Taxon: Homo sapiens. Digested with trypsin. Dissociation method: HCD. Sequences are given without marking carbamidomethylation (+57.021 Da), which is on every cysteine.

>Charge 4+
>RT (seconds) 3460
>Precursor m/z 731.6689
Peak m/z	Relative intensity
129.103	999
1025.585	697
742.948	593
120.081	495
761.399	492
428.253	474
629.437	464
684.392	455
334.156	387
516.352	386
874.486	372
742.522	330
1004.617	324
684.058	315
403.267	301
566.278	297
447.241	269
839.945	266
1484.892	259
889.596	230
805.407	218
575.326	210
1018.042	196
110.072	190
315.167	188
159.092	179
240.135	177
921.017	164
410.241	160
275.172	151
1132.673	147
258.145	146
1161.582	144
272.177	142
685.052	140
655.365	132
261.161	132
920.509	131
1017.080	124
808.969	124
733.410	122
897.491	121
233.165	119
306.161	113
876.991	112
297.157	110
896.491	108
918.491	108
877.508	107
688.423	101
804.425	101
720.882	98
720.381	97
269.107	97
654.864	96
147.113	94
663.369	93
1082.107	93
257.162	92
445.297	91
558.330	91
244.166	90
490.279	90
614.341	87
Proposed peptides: {"DAKIFWIPLSHMPAALQDFLLLKQK": "probable"}
PTMs: none
Chemical formula: C140H219N33O33S
Error: +9.3 ppm
Share of listed intensity explained: 88%
Backbone bonds with an ion: 20 of 24
From protein: Dehydrogenase/reductase SDR family member 9 (DHRS9, Q9BPW9)
Order not shown by the fragments: D1-K3, P8-L9, P13-A14
Fragment annotation:
- 110.072: Imm-H
- 120.081: Imm-F
- 129.103: y1-H2O+
- 147.113: y1+
- 159.092: Imm-W
- 233.165: int(IF-CO)
- 240.135: int(PAA)
- 257.162: y2-H2O+
- 258.145: y2-NH3+
- 261.161: int(IF)
- 269.107: int(HM)
- 275.172: y2+
- 297.157: b3-H2O+
- 306.161: int(FW-CO)
- 315.167: b3+
- 334.156: int(FW)
- 403.267: y3+
- 410.241: b4-H2O+
- 428.253: b4+
- 445.297: y7++
- 447.241: int(IFW)
- 516.352: y4+
- 558.330: y9-NH3++
- 566.278: int(PLSHM)
- 575.326: b5+
- 629.437: y5+
- 654.864: b11++
- 655.365: b11++ isotope
- 684.058: y18+++
- 684.392: y18+++ isotope
- 720.381: b12++
- 720.882: b12++ isotope
- 733.410: a6+
- 742.522: y6+
- 742.948: y13++
- 761.399: b6+
- 804.425: b14++
- 839.945: b15++
- 874.486: b7+
- 876.991: y15++
- 889.596: y7+
- 896.491: b16++
- 920.509: y16++
- 921.017: y16++ isotope
- 1004.617: y8+
- 1017.080: y18-NH3++
- 1018.042: b18++
- 1025.585: y18++
- 1132.673: y9+
- 1484.892: y13+